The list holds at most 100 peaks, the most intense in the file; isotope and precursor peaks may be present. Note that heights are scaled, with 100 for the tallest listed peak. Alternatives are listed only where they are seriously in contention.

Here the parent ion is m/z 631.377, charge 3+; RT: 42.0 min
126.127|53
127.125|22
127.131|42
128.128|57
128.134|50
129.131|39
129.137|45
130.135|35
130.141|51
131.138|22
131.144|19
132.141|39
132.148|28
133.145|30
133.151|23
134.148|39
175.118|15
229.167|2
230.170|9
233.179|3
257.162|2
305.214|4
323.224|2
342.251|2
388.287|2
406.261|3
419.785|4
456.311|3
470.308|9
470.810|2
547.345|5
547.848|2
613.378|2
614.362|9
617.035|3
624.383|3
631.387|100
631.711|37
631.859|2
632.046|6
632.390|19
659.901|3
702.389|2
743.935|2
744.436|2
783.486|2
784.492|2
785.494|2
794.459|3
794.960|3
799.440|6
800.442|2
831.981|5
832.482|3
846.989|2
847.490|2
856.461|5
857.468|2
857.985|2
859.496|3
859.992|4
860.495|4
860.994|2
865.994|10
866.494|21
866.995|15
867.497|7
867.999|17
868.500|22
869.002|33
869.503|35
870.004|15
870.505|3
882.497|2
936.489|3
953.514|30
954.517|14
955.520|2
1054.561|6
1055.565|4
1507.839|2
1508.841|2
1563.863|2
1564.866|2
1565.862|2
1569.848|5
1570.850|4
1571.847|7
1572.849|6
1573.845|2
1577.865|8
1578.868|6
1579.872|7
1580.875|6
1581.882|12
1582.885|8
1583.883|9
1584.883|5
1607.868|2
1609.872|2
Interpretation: [TMTpro]-TK[TMTpro]TPGPGAQSALR
Confidence: firm
Molecular formula: C70[13C]14H144N20[15N]4O24 | Share of listed intensity explained: 59% | Bonds covered: 9 of 12 | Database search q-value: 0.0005 | Protein match: Small ribosomal subunit protein uS11 (RPS14, P62263) | Taxon: Homo sapiens | Precursor neutral mass: 1891.109 Da | Order not shown by the fragments: Q9-L12
Peak annotations: reporter at 126.13, reporter at 127.13, reporter at 127.13, reporter at 128.13, reporter at 128.13, reporter at 129.13, reporter at 129.14, reporter at 130.14, reporter at 130.14, reporter at 131.14, reporter at 131.14, reporter at 132.14, reporter at 132.15, reporter at 133.15, reporter at 133.15, reporter at 134.15, y1 at 175.12, tag ion at 305.21, b1 at 406.26, b2^2 at 419.79, b3^2 at 470.31, b3^2 iso1 at 470.81, b5^2 at 547.35, b5^2 iso1 at 547.85, b7^2 at 624.38, b8^2 at 659.90, y7 at 702.39, y12^2 at 743.94, y12^2 iso1 at 744.44, b11-NH3^2 at 794.46, b11-NH3^2 iso1 at 794.96, y8 at 799.44, y8 iso1 at 800.44, y9 at 856.46, y9 iso1 at 857.47, y10-NH3 at 936.49, y10 at 953.51, y10 iso1 at 954.52, y10 iso2 at 955.52, y11 at 1054.56, y11 iso1 at 1055.57

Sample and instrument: Source species: Homo sapiens. Protein cleavage by trypsin. Which instrument and fragmentation? Orbitrap Exploris 480 and HCD.